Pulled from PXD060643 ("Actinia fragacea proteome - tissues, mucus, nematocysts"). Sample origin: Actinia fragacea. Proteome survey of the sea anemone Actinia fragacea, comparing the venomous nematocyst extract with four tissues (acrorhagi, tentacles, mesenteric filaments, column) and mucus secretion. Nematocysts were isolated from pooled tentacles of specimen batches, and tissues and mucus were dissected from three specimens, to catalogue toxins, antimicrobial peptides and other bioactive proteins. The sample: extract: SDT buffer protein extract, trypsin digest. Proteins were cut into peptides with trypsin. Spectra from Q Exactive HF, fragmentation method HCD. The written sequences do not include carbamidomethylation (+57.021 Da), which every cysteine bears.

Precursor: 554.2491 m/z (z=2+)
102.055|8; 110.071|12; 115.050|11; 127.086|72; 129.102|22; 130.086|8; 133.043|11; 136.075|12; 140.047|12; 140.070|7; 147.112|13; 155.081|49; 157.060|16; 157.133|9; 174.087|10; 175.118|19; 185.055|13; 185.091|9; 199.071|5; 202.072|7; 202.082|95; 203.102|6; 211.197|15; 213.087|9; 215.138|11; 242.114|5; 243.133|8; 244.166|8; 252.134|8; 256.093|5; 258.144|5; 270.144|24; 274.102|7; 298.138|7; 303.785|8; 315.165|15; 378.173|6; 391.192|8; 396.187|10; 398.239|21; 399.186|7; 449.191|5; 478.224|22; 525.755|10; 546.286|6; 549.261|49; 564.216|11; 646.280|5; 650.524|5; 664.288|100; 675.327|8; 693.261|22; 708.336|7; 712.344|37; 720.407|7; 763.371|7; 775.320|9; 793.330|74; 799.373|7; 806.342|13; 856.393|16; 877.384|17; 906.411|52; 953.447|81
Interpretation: SNLEDASSER
Posterior probability: 99%
Close rivals: -
Mods: none
Elemental formula: C42H70N14O21
Theoretical neutral mass: 1106.4840 Da
Matched intensity: 44%
Bonds covered: 7 of 9
Marked peaks:
| m/z | ion |
|---|---|
| 175.12 | y1 |
| 391.19 | y3 |
| 478.22 | y4 |
| 549.26 | y5 |
| 664.29 | y6 |
| 793.33 | y7 |
| 906.41 | y8 |
| 202.08 | b2 |
| 315.17 | b3 |
| 646.28 | y6-H2O |
| 775.32 | y7-H2O |
| 185.06 | b2-NH3 |
| 298.14 | b3-NH3 |
| 174.09 | a2 |
| 215.14 | int. LE-CO |
| 243.13 | int. LE |
| 256.09 | int. DAS-H2O |
| 274.10 | int. DAS |
| 102.06 | imm(E) |